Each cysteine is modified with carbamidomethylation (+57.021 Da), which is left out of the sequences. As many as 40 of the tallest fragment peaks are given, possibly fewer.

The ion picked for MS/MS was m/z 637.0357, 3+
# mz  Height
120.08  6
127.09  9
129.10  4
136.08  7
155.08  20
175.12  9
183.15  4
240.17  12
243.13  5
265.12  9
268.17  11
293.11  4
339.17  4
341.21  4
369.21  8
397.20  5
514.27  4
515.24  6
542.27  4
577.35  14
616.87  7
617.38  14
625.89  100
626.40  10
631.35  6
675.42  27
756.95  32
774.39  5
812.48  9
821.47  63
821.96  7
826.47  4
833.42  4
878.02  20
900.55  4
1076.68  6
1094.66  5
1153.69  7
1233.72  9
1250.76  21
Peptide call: GPIEYVPPATVEVLLRR
Probability: 0.90
Modifications: none; Calculated mass: 1908.0833 Da; Precursor error: +1.0 ppm; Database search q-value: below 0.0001; Observed mass: 1908.085 Da
Peak labels:
625.89  y11^2
821.47  y14^2
756.95  y13^2
675.42  y12^2
1250.76  y11
155.08  b2
878.02  y15^2
617.38  y11-NH3^2
577.35  y10^2
240.17  a3
127.09  a2
175.12  y1
812.48  y14-H2O^2
1233.72  y11-NH3
136.08  Imm-Y
616.87  y11-H2O^2
1153.69  y10
631.35  parent-NH3^3
243.13  IE internal
397.20  b4
293.11  EY internal

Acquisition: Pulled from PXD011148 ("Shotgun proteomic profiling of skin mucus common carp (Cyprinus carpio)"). In terms of species, the sample is from Cyprinus carpio. Experimental condition: material: skin mucus; treatment: Ichthyophthirius multifiliis exposure by cohabitation; time: 1 day post-exposure; group: exposed 1 day. Proteolytic enzyme: trypsin. MS/MS acquired on TripleTOF 5600.